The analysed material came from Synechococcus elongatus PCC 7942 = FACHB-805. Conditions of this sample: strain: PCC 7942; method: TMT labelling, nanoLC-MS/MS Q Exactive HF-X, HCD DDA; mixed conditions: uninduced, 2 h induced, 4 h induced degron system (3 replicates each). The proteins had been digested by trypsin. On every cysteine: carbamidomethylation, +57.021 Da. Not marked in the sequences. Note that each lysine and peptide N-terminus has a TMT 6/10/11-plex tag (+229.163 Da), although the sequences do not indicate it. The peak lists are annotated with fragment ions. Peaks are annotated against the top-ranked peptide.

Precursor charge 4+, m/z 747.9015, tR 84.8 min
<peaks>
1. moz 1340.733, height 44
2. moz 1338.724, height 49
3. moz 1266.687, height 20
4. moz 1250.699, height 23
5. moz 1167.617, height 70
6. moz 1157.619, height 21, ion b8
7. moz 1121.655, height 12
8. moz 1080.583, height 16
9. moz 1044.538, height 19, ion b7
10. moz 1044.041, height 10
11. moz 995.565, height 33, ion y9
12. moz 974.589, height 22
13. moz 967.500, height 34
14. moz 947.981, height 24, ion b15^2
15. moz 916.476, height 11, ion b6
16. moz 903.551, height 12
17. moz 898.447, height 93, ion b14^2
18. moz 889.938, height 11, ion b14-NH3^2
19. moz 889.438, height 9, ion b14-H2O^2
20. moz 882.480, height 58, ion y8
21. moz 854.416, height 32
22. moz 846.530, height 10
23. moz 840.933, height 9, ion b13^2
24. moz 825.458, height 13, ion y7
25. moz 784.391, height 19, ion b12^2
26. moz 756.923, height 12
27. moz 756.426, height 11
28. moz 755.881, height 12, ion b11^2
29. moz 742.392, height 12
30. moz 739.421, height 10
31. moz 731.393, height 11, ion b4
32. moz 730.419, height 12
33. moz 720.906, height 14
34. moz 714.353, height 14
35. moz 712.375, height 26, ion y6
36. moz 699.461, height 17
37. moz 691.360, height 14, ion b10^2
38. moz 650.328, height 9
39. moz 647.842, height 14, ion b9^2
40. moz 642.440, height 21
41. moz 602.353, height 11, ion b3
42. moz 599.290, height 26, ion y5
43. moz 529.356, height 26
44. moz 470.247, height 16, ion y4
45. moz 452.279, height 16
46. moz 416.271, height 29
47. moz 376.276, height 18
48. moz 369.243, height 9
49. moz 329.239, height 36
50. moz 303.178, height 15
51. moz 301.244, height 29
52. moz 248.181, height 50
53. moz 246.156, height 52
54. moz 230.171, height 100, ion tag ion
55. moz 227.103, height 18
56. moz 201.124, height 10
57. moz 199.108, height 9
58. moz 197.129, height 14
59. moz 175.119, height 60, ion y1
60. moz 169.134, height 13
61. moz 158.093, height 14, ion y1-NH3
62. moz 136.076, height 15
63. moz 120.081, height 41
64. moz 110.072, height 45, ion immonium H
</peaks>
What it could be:
#1 MLQEGQQLHSEGLDVVIGLLETHGR - confident
Molecular formula: C126[13C]4H215N36[15N]O41S; Explained intensity: 43%; Bonds covered: 19 of 24; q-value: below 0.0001; Measured neutral mass: 2987.577 Da; Residues the ladder does not order: M1-Q3, G5-Q6, T22-G24
Apparently also in the isolation window: VSILGFGAFEAR/2 at m/z 748.43, with 246.16 y2, 416.27 b2, 529.36 b3, 642.44 b4, 650.33 y6, 699.46 b5, 846.53 b6, 854.42 y8, 903.55 b7, 967.50 y9, 974.59 b8, 1080.58 y10, 1121.66 b9, 1167.62 y11, 1250.70 b10